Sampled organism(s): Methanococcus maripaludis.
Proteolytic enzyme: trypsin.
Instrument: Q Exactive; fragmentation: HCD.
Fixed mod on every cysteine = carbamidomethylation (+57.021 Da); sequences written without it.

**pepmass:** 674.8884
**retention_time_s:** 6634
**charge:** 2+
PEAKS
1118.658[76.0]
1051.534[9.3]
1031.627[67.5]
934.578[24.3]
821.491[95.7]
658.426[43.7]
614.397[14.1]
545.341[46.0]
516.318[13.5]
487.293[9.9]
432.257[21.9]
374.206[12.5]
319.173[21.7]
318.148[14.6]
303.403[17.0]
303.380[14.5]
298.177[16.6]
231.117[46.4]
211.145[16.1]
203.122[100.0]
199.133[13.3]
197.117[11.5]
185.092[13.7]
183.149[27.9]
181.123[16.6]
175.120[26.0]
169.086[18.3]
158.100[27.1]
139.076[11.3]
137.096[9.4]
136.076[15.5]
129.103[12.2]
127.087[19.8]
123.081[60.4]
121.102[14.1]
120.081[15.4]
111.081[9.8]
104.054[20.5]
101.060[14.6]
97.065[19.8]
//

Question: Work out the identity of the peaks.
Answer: 175.120 is y1 +R, 319.173 is y3 +SG, 432.257 is y4 +L, 545.341 is y5 +L, 658.426 is y6 +I, 821.491 is y7 +Y, 934.578 is y8 +I, 1031.627 is y9 +P, 516.318 is y9 2+, 1118.658 is y10 +S, 231.117 is b2 +MV, 318.148 is b3 +S, 203.122 is a2, 183.149 is PI-CO internal, 185.092 is SP internal, 211.145 is PI internal, 298.177 is SPI internal, 374.206 is PIY internal, 487.293 is PIYI internal, 104.054 is M immonium, 136.076 is Y immonium

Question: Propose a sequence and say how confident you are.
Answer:
* MVSPIYILLSGR | confident, 99%

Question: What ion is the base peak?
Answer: Ion a2 is the peak at m/z 203.122: the first 2 residues (MV), charge 1+, minus CO.

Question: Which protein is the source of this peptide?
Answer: S-adenosylmethionine synthase (mat, P0CW62), residues 80 to 91.